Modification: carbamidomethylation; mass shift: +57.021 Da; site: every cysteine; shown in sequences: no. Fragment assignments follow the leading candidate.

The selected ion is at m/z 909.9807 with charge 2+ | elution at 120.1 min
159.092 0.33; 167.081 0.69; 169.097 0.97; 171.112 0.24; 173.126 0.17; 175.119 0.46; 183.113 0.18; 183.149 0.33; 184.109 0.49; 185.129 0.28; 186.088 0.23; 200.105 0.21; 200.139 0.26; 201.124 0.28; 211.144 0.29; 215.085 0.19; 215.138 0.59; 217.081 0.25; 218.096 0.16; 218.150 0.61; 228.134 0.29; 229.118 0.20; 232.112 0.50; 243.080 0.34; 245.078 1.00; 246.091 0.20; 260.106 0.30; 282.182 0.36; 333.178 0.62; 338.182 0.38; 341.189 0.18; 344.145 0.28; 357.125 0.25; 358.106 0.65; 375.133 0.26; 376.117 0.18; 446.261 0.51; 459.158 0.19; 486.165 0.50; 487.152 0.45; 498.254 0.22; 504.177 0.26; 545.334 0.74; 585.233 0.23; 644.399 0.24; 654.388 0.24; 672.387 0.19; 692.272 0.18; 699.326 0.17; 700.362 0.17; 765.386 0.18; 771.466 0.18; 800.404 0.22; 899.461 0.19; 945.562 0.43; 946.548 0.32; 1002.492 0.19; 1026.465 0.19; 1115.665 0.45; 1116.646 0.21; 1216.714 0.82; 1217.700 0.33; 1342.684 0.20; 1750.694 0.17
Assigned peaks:
- 218.150: y2 +AK
- 333.178: y3 +D
- 446.261: y4 +I
- 545.334: y5 +V
- 644.399: y6 +V
- 945.562: y9 +STL
- 1115.665: y11 +GL
- 1216.714: y12 +T
- 260.106: b2 +QM
- 375.133: b3 +D
- 504.177: b4 +E
- 200.139: y2-H2O
- 201.124: y2-NH3
- 243.080: b2-NH3
- 357.125: b3-H2O
- 358.106: b3-NH3
- 486.165: b4-H2O
- 487.152: b4-NH3
- 585.233: b5-H2O
- 232.112: a2
- 344.145: internal DEV
- 376.117: internal MDE
Top hit: QMDEVTGLSTLVVIDAK (0.99)
PTMs: none
Molecular formula: C78H135N19O28S
Bonds covered: 11 of 16
From protein: DNA-directed RNA polymerase subunit beta' (rpoC, Q1LI21)
Protein positions: 1056-1072

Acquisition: In terms of species, the sample is from Cupriavidus metallidurans CH34. Experimental condition: medium: Tris-buffered mineral salt medium with sodium gluconate. Enzyme used for proteolysis: trypsin. The mass spectrometer used was Orbitrap Exploris 480, with HCD as the fragmentation method.